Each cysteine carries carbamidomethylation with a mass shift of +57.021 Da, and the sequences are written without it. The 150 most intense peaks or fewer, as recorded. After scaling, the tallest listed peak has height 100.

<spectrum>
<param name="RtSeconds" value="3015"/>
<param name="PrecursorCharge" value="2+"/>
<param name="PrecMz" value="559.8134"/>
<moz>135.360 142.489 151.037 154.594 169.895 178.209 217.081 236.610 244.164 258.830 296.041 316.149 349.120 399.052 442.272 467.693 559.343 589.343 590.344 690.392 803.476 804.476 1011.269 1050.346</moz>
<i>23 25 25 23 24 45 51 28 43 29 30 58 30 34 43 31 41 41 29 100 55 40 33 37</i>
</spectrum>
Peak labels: 690.392: y6; 316.149: b3; 803.476: y7; 217.081: b2; 442.272: y4; 589.343: y5; 804.476: y7 13C; 590.344: y5 13C
Leading candidate: TDVLTFGPLR
How sure: 0.99
Modified residues: none; Molecular formula: C51H83N13O15; Backbone bonds with an ion: 5 of 9; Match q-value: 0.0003; Observed mass: 1117.612 Da; Residues whose order the peaks leave open: T1-D2, G7-R10

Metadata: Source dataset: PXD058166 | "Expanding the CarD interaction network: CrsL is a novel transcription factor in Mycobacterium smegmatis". Sample origin: Mycolicibacterium smegmatis. Experimental condition: material: cells; genotype: ApeB-FLAG; treatment: anhydrotetracycline induction; dose: 10 ng/mL anhydrotetracycline; time: exponential phase (6 h); medium: Middlebrook 7H9 with 0.2% glycerol and 0.05% Tween 80; extract: anti-FLAG immunoprecipitation eluate. Proteins were digested with trypsin. Recorded with HCD fragmentation (instrument: Orbitrap Fusion Lumos).